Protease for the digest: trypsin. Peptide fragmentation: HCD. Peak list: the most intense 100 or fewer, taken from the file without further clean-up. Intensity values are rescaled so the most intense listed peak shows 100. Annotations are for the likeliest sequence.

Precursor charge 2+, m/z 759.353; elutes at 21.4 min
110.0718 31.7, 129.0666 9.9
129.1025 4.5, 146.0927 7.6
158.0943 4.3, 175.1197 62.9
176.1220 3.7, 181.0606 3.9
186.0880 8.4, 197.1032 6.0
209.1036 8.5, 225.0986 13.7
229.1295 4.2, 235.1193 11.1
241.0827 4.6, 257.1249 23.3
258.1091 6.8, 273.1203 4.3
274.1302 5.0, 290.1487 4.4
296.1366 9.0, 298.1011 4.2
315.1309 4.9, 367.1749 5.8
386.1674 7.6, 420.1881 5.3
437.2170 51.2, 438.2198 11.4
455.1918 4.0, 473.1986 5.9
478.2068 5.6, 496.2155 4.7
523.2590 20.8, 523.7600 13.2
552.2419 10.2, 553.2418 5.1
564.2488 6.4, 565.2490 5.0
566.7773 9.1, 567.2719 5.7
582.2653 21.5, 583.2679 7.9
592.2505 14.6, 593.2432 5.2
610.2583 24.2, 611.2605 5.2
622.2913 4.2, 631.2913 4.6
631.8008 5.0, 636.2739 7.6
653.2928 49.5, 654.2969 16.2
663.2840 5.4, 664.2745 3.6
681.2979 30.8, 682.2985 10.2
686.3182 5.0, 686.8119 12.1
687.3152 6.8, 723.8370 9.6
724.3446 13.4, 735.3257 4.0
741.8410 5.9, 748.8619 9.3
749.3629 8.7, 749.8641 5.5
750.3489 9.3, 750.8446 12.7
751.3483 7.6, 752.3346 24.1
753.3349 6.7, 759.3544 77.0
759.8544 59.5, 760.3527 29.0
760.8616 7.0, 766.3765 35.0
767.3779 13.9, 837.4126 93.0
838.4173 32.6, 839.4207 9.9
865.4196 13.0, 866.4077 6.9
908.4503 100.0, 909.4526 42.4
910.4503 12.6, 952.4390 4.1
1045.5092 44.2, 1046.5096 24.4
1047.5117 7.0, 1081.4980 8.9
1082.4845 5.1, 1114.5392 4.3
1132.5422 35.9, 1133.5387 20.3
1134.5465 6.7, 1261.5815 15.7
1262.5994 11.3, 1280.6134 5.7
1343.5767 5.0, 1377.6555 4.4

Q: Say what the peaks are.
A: imm(H) (110.0718) | b2 (129.0666) | y1-NH3 (158.0943) | y1 (175.1197) | y1 M+1 (176.1220) | GQ internal (186.0880) | SH-CO internal (197.1032) | HA internal (209.1036) | SH internal (225.0986) | a3 (229.1295) | b3 (257.1249) | QE internal (258.1091) | y2-NH3 (273.1203) | y2 (290.1487) | SHA internal (296.1366) | GQE internal (315.1309) | SHAA internal (367.1749) | b4 (386.1674) | y3-NH3 (420.1881) | y3 (437.2170) | y3 M+1 (438.2198) | b5-H2O (455.1918) | b5 (473.1986) | y9^2+ (523.2590) | y9^2+ M+1 (523.7600) | y4 (552.2419) | y4 M+1 (553.2418) | y10^2+ (566.7773) | a6 (582.2653) | a6 M+1 (583.2679) | b6-H2O (592.2505) | b6 (610.2583) | b6 M+1 (611.2605) | y11-H2O^2+ (622.2913) | y11^2+ (631.2913) | y5-NH3 (636.2739) | y5 (653.2928) | y5 M+1 (654.2969) | b7-H2O (663.2840) | b7-NH3 (664.2745) | b7 (681.2979) | b7 M+1 (682.2985) | y12-H2O^2+ (686.3182) | y12-NH3^2+ (686.8119) | y12-NH3^2+ M+1 (687.3152) | y13^2+ (723.8370) | a8 (724.3446) | prec-H2O^2+ (750.3489) | prec-NH3^2+ (750.8446) | prec-NH3^2+ M+1 (751.3483) | b8 (752.3346) | b8 M+1 (753.3349) | prec^2+ (759.3544) | prec^2+ M+1 (759.8544) | prec^2+ M+2 (760.3527) | y6 (766.3765) | y6 M+1 (767.3779) | y7 (837.4126) | y7 M+1 (838.4173) | y7 M+2 (839.4207) | b9 (865.4196) | y8 (908.4503) | y8 M+1 (909.4526) | y8 M+2 (910.4503) | y9 (1045.5092) | y9 M+1 (1046.5096) | y9 M+2 (1047.5117) | b11 (1081.4980) | y10-H2O (1114.5392) | y10 (1132.5422) | y10 M+1 (1133.5387) | y10 M+2 (1134.5465) | y11 (1261.5815) | b13 (1343.5767)

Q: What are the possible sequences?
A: AGQESHAAITDFDR [99%]

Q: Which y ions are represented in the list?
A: y1, y2, y3, y4, y5, y6, y7, y8, y9, y10, y11 and y13.